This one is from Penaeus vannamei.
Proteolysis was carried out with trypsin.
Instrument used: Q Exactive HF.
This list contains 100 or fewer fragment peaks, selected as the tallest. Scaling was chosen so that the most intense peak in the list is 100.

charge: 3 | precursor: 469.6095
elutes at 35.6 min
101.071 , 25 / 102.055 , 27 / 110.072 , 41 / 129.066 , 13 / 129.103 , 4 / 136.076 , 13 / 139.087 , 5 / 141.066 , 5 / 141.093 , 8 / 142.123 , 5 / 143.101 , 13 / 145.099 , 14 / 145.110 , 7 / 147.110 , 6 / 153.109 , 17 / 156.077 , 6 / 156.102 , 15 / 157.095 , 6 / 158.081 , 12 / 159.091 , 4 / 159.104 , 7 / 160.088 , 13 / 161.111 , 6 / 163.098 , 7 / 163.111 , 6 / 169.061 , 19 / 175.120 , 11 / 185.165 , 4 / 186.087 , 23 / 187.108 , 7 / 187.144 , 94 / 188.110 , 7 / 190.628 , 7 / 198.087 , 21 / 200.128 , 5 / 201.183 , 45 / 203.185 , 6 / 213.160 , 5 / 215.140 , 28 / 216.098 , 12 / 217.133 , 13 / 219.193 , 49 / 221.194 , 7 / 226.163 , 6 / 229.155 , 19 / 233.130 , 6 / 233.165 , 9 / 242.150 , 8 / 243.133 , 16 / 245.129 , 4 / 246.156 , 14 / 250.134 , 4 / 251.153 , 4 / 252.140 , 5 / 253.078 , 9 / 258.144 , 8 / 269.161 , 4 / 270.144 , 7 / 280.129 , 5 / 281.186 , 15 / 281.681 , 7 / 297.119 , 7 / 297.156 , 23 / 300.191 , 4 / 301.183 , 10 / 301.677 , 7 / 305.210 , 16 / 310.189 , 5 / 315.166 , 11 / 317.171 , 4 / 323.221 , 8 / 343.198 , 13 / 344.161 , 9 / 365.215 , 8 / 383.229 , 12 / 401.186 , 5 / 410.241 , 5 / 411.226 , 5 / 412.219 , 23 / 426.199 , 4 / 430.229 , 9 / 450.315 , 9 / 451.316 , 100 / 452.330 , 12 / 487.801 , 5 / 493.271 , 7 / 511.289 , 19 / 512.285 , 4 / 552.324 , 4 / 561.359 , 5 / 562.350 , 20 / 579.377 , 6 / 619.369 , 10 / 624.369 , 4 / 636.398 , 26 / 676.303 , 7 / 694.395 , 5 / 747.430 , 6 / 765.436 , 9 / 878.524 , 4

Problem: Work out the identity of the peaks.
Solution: 101.07 -> Q immonium | 102.06 -> E immonium | 187.14 -> a2 | 215.14 -> b2 | 226.16 -> y1++ | 281.68 -> y2-NH3++ | 297.16 -> QSV-H2O internal | 300.19 -> SVL internal | 305.21 -> intact tag | 310.19 -> y3-NH3++ | 315.17 -> QSV internal | 343.20 -> b3 | 412.22 -> b4-H2O | 430.23 -> b4 | 451.32 -> y1 | 511.29 -> b5-H2O | 562.35 -> y2-NH3 | 579.38 -> y2 | 619.37 -> y3-NH3 | 624.37 -> b6-H2O | 636.40 -> y3 | 747.43 -> y4-H2O | 765.44 -> y4 | 878.52 -> y5

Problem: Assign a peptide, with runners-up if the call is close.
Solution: TIQSVLEGQK(itraq8) (confident)